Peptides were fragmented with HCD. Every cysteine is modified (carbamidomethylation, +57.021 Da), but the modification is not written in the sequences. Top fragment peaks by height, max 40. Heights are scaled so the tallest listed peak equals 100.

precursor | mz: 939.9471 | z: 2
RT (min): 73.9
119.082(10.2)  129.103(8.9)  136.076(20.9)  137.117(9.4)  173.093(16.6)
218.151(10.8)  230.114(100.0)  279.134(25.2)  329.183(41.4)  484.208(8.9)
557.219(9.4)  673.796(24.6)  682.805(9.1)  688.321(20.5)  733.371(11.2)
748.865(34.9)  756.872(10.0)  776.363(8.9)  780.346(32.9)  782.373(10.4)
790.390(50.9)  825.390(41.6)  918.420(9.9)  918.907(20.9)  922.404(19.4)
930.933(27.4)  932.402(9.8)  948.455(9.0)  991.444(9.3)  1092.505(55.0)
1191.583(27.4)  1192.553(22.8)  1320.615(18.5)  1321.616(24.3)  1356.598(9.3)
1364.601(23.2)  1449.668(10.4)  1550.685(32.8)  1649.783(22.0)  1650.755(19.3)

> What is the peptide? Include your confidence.
1. TQVTEEVTEEEEKEAK (secure, 99%)

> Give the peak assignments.
218.151 y2
733.371 y6
991.444 y8
1092.505 y9
1191.583 y10
1320.615 y11
1449.668 y12
1550.685 y13
1649.783 y14
825.390 y14 2+
230.114 b2
329.183 b3
688.321 b6
129.103 y1-H2O
930.933 parent-H2O 2+
1321.616 y11 13C

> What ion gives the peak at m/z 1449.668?
The m/z 1449.668 peak is y12, meaning the last 12 residues (EEVTEEEEKEAK), charge 1+.